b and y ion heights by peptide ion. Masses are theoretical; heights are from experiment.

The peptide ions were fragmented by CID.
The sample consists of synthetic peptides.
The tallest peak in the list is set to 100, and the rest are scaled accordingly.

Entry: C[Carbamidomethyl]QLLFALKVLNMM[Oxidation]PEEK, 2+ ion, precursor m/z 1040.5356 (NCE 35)
402.181;22.2 [b3], 487.778;5.6 [b8^2],
502.251;55.6 [y4], 515.265;16.7 [b4],
617.812;16.7 [y10^2], 649.286;16.7 [y5],
650.876;5.6 [b11^2], 662.333;5.6 [b5],
716.396;16.7 [b12^2], 733.370;22.2 [b6],
780.327;27.8 [y6], 783.407;5.6 [y13^2],
789.914;5.6 [b13^2], 838.440;11.1 [b14^2],
839.949;5.6 [y14^2], 846.454;33.3 [b7],
894.370;55.6 [y7], 896.491;55.6 [y15^2],
960.520;11.1 [y16^2], 967.483;11.1 [b16^2],
1007.454;100.0 [y8], 1073.618;33.3 [b9],
1106.522;50.0 [y9], 1186.702;44.4 [b10],
1234.617;50.0 [y10], 1300.745;16.7 [b11],
1347.701;33.3 [y11], 1418.738;27.8 [y12],
1431.785;16.7 [b12], 1565.807;27.8 [y13],
1578.820;33.3 [b13], 1678.891;11.1 [y14],
1804.916;5.6 [b15]

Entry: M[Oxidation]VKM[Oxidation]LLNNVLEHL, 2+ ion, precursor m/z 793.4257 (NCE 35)
269.161;16.7 [y2], 375.206;3.3 [b3],
398.203;13.3 [y3], 419.725;6.7 [y7^2],
431.730;6.7 [b7^2], 488.751;6.7 [b8^2],
511.287;16.7 [y4], 522.241;3.3 [b4],
532.809;33.3 [y9^2], 538.286;10.0 [b9^2],
594.828;6.7 [b10^2], 606.326;6.7 [y10^2],
610.356;6.7 [y5], 635.326;13.3 [b5],
659.349;6.7 [b11^2], 670.374;50.0 [y11^2],
719.908;30.0 [y12^2], 724.399;16.7 [y6],
727.878;100.0 [b12^2], 748.410;20.0 [b6],
838.442;26.7 [y7], 862.453;10.0 [b7],
951.526;23.3 [y8], 976.495;10.0 [b8],
1064.610;16.7 [y9], 1075.564;16.7 [b9],
1188.648;10.0 [b10], 1211.645;26.7 [y10],
1317.691;26.7 [b11], 1339.740;6.7 [y11]

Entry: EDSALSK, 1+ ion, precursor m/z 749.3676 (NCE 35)
234.145;12.0 [y2], 245.077;1.0 [b2],
332.109;4.0 [b3], 347.229;16.0 [y3],
403.146;8.0 [b4], 418.266;6.0 [y4],
505.298;100.0 [y5], 516.230;14.0 [b5],
603.262;9.0 [b6], 620.325;13.0 [y6]

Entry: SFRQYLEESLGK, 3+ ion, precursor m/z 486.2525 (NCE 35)
204.134;8.0 [y2], 235.108;2.0 [b2],
260.137;2.0 [b4^2], 317.218;3.0 [y3],
331.671;4.0 [y6^2], 341.669;12.0 [b5^2],
388.213;12.0 [y7^2], 391.209;5.0 [b3],
398.211;57.0 [b6^2], 404.250;14.0 [y4],
462.732;29.0 [b7^2], 469.745;3.0 [y8^2],
519.267;7.0 [b4], 527.254;7.0 [b8^2],
533.293;38.0 [y5], 570.770;5.0 [b9^2],
611.825;28.0 [y10^2], 627.312;3.0 [b10^2],
655.822;2.0 [b11^2], 662.336;100.0 [y6],
682.331;19.0 [b5], 685.359;2.0 [y11^2],
775.420;12.0 [y7], 795.415;11.0 [b6],
924.457;2.0 [b7]

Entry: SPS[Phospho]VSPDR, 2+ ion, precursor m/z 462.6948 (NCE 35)
175.119;18.0 [y1], 185.092;32.0 [b2],
290.146;2.0 [y2], 352.090;4.0 [b3],
370.652;12.0 [y6^2], 387.199;34.0 [y3],
419.179;39.0 [y7^2], 451.159;14.0 [b4],
474.231;100.0 [y4], 538.191;7.0 [b5],
573.299;25.0 [y5], 635.244;2.0 [b6],
740.297;21.0 [y6], 750.271;12.0 [b7],
837.350;1.0 [y7]

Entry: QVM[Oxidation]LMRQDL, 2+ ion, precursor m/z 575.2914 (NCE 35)
228.134;6.0 [b2], 247.129;8.0 [y2],
375.187;11.0 [y3], 388.201;2.0 [b6^2],
452.231;7.0 [b7^2], 461.728;22.0 [y7^2],
488.254;4.0 [b4], 509.744;35.0 [b8^2],
511.262;4.0 [y8^2], 531.289;100.0 [y4],
619.294;7.0 [b5], 662.329;42.0 [y5],
775.413;36.0 [y6], 903.454;3.0 [b7],
922.448;26.0 [y7], 1018.481;1.0 [b8]

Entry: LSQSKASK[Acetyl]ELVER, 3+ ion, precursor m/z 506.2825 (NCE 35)
175.119;2.0 [y1], 201.123;12.0 [b2],
258.661;1.0 [y4^2], 272.658;2.0 [b5^2],
304.162;7.0 [y2], 323.182;1.0 [y5^2],
329.182;2.0 [b3], 351.693;1.0 [b7^2],
403.230;23.0 [y3], 408.235;7.0 [y6^2],
416.214;1.0 [b4], 436.745;5.0 [b8^2],
451.751;3.0 [y7^2], 487.269;7.0 [y8^2],
501.267;2.0 [b9^2], 516.314;14.0 [y4],
544.309;6.0 [b5], 551.317;7.0 [y9^2],
557.809;13.0 [b10^2], 594.833;22.0 [y10^2],
607.343;5.0 [b11^2], 615.346;1.0 [b6],
645.357;16.0 [y5], 658.862;100.0 [y11^2],
702.378;54.0 [b7], 815.462;1.0 [y6],
872.484;2.0 [b8], 1001.526;2.0 [b9]

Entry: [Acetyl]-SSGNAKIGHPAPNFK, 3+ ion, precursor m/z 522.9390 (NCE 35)
274.103;1.1 [b3], 294.181;3.3 [y2],
337.187;68.9 [y6^2], 379.196;2.2 [b8^2],
388.146;3.3 [b4], 405.716;4.4 [y7^2],
408.224;2.2 [y3], 434.227;34.5 [y8^2],
447.725;63.3 [b9^2], 459.183;12.2 [b5],
490.769;18.9 [y9^2], 496.251;2.2 [b10^2],
505.277;56.6 [y4], 531.770;2.2 [b11^2],
554.817;13.3 [y10^2], 576.314;7.8 [y5],
590.335;24.4 [y11^2], 637.318;8.9 [b13^2],
647.357;18.9 [y12^2], 673.367;100.0 [y6],
675.867;26.7 [y13^2], 700.362;5.6 [b7],
710.852;18.9 [b14^2], 719.383;43.3 [y14^2],
757.384;18.9 [b8], 867.447;2.2 [y8],
894.443;28.9 [b9], 980.531;1.1 [y9],
1062.533;2.2 [b11]

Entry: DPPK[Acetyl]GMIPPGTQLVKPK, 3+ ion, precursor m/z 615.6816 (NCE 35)
213.087;3.2 [b2], 244.166;3.2 [y2],
310.140;3.2 [b3], 356.739;1.6 [y6^2],
372.261;3.2 [y3], 439.726;3.2 [b8^2],
471.329;6.5 [y4], 480.245;14.5 [b4],
484.300;8.1 [y9^2], 488.252;1.6 [b9^2],
516.763;3.2 [b10^2], 532.827;45.2 [y10^2],
537.267;3.2 [b5], 567.287;4.8 [b11^2],
584.413;6.5 [y5], 589.369;14.5 [y11^2],
631.316;3.2 [b12^2], 654.889;1.6 [y12^2],
668.307;4.8 [b6], 683.400;22.6 [y13^2],
687.858;3.2 [b13^2], 712.472;4.8 [y6],
737.392;3.2 [b14^2], 768.453;14.5 [y14^2],
781.391;48.4 [b7], 801.440;3.2 [b15^2],
816.979;100.0 [y15^2], 849.966;4.8 [b16^2],
878.444;6.5 [b8], 967.594;6.5 [y9],
1064.646;4.8 [y10]

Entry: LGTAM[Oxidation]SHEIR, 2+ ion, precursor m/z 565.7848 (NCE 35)
171.113;1.0 [b2], 175.119;25.0 [y1],
272.160;9.0 [b3], 288.203;95.0 [y2],
321.172;3.0 [y5^2], 343.198;6.0 [b4],
357.666;14.0 [b7^2], 394.690;11.0 [y6^2],
417.246;39.0 [y3], 430.208;54.0 [y7^2],
480.732;100.0 [y8^2], 490.233;12.0 [b5],
509.243;84.0 [y9^2], 554.305;41.0 [y4],
641.337;62.0 [y5], 714.324;30.0 [b7],
788.372;52.0 [y6], 843.367;79.0 [b8],
859.409;20.0 [y7], 956.451;42.0 [b9],
960.457;4.0 [y8], 1017.478;3.0 [y9]